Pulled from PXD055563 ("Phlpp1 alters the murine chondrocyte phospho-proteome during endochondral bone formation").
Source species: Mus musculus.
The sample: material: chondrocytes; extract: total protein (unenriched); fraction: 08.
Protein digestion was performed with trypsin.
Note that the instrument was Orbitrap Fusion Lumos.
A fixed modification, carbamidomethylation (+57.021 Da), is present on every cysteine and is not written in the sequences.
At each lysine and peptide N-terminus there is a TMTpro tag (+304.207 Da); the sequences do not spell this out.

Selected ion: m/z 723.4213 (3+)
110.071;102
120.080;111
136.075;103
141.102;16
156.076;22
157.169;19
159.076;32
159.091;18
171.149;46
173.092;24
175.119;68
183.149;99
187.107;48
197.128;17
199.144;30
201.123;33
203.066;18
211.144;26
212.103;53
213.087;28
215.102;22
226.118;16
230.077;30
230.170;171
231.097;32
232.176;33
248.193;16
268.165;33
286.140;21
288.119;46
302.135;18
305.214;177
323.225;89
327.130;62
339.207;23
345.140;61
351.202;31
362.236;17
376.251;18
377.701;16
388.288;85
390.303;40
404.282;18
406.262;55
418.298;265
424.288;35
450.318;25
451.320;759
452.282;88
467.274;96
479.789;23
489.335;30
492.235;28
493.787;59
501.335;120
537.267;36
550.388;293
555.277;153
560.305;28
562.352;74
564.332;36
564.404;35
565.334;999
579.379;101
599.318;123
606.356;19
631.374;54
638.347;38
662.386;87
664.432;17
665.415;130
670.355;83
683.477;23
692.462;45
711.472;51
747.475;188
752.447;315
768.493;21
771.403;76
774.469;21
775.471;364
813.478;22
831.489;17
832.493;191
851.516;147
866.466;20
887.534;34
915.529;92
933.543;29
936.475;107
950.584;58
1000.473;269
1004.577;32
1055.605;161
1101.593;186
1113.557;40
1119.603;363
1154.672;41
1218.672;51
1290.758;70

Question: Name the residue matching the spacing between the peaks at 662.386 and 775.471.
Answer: Peak-to-peak difference 113.085; matches leucine or isoleucine (L/I), residue mass 113.084.

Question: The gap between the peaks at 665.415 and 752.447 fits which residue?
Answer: The residue mass of serine (S) is 87.032, which matches the gap of 87.032.

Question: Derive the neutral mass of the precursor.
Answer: 2167.242 Da, found by subtracting 1.00728 from the m/z and multiplying the difference by 3.

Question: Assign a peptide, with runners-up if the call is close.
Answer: LM[+15.9949]PLGTADVVVSDVK - 99%

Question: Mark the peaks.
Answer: internal-GT 159.076, internal-VV-CO 171.149, internal-TA 173.092, internal-PL-CO 183.149, internal-VS 187.107, internal-VV 199.144, internal-SD 203.066, internal-PL 211.144, internal-DV 215.102, internal-PLG 268.165, internal-ADV 286.140, internal-TAD 288.119, internal-VSD 302.135, intact tag 305.214, internal-GTAD 345.140, a1 390.303, b1 418.298, y1 451.320, b2-CH4SO 501.335, y2 550.388, internal-PLGTAD 555.277, b2 565.334, b3 662.386, y3 665.415, b4-CH4SO 711.472, a4 747.475, y4 752.447, b5-CH4SO 768.493, b4 775.471, b5 832.493, y5 851.516, b6-H2O 915.529, b6 933.543, y6 950.584, b7 1004.577, b8-CH4SO 1055.605, b8-H2O 1101.593, b8 1119.603, b9-CH4SO 1154.672, b9 1218.672
Probably mixed in: FM[+15.9949]ATNDLMTELQK/3 at m/z 722.72, with y2 579.379, b2 599.318, b3 670.355, y3 692.462, b4 771.403, b6 1000.473, b7 1113.557